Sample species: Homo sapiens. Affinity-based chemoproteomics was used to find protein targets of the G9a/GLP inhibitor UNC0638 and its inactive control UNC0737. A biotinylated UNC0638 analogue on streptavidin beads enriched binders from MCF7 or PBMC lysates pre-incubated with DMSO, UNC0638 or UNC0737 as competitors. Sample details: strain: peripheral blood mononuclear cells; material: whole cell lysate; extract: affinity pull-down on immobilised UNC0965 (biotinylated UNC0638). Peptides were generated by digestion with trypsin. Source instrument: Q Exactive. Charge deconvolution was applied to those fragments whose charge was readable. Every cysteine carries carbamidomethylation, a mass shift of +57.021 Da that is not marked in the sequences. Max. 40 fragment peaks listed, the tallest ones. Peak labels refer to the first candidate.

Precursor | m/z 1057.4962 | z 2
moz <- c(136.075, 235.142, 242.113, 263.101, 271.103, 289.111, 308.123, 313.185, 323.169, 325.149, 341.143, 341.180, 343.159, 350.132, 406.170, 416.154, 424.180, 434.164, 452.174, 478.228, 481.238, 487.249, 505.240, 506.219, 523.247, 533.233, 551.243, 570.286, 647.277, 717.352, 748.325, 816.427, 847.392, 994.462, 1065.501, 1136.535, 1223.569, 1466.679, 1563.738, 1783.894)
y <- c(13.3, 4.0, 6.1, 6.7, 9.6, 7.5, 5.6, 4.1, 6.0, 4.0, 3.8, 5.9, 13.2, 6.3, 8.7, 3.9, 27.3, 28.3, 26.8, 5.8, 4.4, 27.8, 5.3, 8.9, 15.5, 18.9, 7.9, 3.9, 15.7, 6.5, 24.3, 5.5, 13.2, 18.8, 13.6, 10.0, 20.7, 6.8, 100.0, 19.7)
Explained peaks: 1563.738 (y15), 434.164 (b5-H2O), 487.249 (y4), 424.180 (a5), 452.174 (b5), 748.325 (y6), 1223.569 (y11), 533.233 (b6-H2O), 994.462 (y8), 647.277 (y5), 523.247 (a6), 1065.501 (y9), 136.075 (immonium Y), 847.392 (y7), 1136.535 (y10), 271.103 (b4-H2O), 551.243 (b6), 289.111 (b4), 1466.679 (y14), 242.113 (int(PGS)), 341.180 (int(VPGS)), 308.123 (int(SGY)), 341.143 (int(PNE))
Candidates:
1) SGSGYVPGSVSAAFVTCPNEK	confident, 99%
PTMs: only the fixed ones | Chemical formula: C91H140N24O32S | Calculated monoisotopic mass: 2112.9786 Da | Backbone bonds with an ion: 12 of 20 | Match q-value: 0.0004 | Measured neutral mass: 2112.978 Da | Stretches of unproven order: S1-G4, G8-V10, P18-K21